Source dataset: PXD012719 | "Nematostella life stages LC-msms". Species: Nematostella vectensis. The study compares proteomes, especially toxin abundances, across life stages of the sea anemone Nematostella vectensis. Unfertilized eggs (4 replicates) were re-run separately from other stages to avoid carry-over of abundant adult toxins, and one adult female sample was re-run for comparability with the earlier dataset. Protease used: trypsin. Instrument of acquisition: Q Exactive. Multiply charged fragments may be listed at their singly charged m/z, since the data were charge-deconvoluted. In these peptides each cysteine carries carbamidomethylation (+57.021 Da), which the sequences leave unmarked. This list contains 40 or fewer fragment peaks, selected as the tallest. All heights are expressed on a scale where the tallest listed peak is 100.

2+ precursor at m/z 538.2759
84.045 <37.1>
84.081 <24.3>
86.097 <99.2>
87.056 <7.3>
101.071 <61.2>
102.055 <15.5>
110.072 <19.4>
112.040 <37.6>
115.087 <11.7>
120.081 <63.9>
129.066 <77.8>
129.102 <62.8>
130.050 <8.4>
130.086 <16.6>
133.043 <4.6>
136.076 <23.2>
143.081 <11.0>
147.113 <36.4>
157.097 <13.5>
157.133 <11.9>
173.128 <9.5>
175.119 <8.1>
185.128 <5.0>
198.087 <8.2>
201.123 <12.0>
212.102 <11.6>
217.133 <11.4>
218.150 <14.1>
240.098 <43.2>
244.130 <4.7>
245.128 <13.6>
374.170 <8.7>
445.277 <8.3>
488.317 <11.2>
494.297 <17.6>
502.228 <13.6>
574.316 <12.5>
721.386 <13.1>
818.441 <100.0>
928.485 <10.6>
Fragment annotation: 147.113 -> y1+, 218.150 -> y2+, 445.277 -> y4+, 574.316 -> y5+, 721.386 -> y6+, 818.441 -> y7+, 130.050 -> b1+, 502.228 -> b4+, 129.102 -> y1-H2O+, 130.086 -> y1-NH3+, 201.123 -> y2-NH3+, 928.485 -> y8-H2O+, 240.098 -> b2-H2O+, 102.055 -> a1+, 374.170 -> internal-PFE, 84.045 -> immonium E-H2O, 84.081 -> immonium K-NH3, 101.071 -> immonium Q, 120.081 -> immonium F
Leading candidate: (+42.01)-SQPFEQVAK
P(correct): 99%
Error: +2.5 ppm
Cleavages seen: 7 of 8
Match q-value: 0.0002
Protein: Nuclear transport factor 2 (NEMVEDRAFT_v1g111102, A7SAM4)
Taxon: Nematostella vectensis
Neutral mass: 1074.537 Da
Residues the ladder does not order: Q6-V7